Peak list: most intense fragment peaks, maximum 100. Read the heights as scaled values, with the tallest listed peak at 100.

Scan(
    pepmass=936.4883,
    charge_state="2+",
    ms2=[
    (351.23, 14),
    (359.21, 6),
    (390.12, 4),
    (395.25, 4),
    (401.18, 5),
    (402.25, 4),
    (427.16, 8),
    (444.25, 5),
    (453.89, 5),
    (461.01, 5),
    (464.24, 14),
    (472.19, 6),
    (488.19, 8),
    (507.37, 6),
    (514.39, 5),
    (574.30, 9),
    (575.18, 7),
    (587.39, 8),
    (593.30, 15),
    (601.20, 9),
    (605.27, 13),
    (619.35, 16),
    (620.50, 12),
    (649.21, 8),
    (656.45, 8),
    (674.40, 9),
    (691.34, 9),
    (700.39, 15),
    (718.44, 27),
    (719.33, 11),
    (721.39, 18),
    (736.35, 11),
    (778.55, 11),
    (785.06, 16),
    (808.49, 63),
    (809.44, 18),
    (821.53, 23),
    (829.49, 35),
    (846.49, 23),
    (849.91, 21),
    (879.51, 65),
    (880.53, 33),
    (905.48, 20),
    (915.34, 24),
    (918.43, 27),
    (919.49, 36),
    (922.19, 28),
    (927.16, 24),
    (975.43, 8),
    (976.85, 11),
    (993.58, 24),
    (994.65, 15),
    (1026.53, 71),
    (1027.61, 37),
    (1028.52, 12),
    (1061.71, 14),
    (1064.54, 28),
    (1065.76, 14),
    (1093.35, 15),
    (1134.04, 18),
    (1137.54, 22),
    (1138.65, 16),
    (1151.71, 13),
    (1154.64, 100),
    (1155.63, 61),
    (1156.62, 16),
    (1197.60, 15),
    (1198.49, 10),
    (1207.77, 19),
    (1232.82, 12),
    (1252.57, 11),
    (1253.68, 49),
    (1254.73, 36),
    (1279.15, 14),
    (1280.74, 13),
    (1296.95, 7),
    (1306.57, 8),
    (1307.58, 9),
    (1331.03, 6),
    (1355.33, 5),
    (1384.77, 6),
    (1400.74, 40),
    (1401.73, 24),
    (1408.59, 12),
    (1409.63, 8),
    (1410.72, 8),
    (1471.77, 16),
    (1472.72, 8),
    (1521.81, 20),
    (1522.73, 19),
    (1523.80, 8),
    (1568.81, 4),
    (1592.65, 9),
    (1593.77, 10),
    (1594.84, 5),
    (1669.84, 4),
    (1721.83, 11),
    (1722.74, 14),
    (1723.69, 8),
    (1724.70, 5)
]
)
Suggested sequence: ITGEAFVQFASQELAEK(+4.03)
Confidence: almost certain
PTMs: a SILAC label on K17; Molecular formula: C84H126[2H]4N20O28; Share of listed intensity explained: 59%; Bonds covered: 12 of 16; Protein match: Heterogeneous nuclear ribonucleoprotein F (HNRNPF, P52597); Position in protein: 151-167
Assigned peaks: y3 351.23; b4 401.18; a5 444.25; y4 464.24; b5 472.19; y5 593.30; b6 619.35; b7-H2O 700.39; b7 718.44; b7 13C 719.33; y6 721.39; y13^2 736.35; y7 808.49; y7 13C 809.44; y15^2 or b8-NH3 829.49; b8 846.49; y8 879.51; y8 13C 880.53; b9-H2O 975.43; b9 993.58; b9 13C 994.65; y9 1026.53; y9 13C 1027.61; b10 1064.54; b11 1151.71; y10 1154.64; y10 13C 1155.63; y11 1253.68; y11 13C 1254.73; y12 1400.74; y12 13C 1401.73; b13 1408.59; b13 13C 1409.63; y13 1471.77; y13 13C 1472.72; b14 1521.81; b14 13C 1522.73; b16 1721.83; b16 13C 1722.74

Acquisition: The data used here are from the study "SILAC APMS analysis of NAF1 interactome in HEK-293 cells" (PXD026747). The sample originates from Homo sapiens. Affinity purification of GFP-tagged H/ACA RNP proteins (NAF1, NHP2, GAR1) from inducible HEK293 cells with SILAC labelling against control cells without the tagged protein. The aim is to map the interactome and the assembly intermediates of box H/ACA RNPs. Sample conditions: strain: Flp-In T-REx 293; material: cells; time: 3 h induction. The digest was prepared with trypsin. Acquisition was done on LTQ Orbitrap Elite. MS2 resolution: low (0.5 m/z tolerance).